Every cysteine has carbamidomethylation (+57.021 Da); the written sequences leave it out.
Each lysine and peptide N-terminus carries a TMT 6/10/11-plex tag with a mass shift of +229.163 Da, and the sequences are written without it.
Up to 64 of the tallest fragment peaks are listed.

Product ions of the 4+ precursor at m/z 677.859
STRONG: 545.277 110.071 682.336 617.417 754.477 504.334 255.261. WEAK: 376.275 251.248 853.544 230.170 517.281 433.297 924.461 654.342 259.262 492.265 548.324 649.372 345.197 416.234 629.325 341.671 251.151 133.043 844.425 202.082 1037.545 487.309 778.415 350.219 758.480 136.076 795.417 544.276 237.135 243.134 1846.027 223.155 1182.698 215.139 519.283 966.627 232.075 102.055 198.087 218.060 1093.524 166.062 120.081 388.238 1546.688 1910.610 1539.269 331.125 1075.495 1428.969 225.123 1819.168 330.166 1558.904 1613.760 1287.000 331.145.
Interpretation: DAEHLELGCASNSEIVHLQK
Probability: 0.99
PTMs: only the fixed ones | Elemental formula: C110[13C]8H192N30[15N]2O38S | Calculated mass: 2707.4005 Da | Bond coverage: 14 of 19 | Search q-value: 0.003 | Peptide ends: one end was not made by the enzyme
Explained peaks: immonium E = 102.055, immonium H = 110.071, immonium C(cam) = 133.043, int(SN) = 202.082, int(LE-CO) = 215.139, int(GC) = 218.060, int(HL-CO) = 223.155, int(LE-H2O) = 225.123, whole tag = 230.170, int(CA) = 232.075, int(VH) = 237.135, int(LE) = 243.134, int(HL) = 251.151, int(SEI) = 330.166, int(NSE) = 331.125, int(LGC) = 331.145, b4^2 = 341.671, b1 = 345.197, int(IVH) = 350.219, y1 = 376.275, a2 = 388.238, b2 = 416.234, y2-NH3 = 487.309, y2 = 504.334, a3 = 517.281, b3 = 545.277, y3 = 617.417, a4 = 654.342, b4 = 682.336, y4 = 754.477, b5 = 795.417, y5 = 853.544, b6 = 924.461, y6 = 966.627, b7 = 1037.545, y8 = 1182.698

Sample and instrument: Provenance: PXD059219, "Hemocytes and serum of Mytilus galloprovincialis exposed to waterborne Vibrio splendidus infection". The sample was obtained from Mytilus galloprovincialis. Digested with trypsin. The instrument used was LTQ Orbitrap Elite.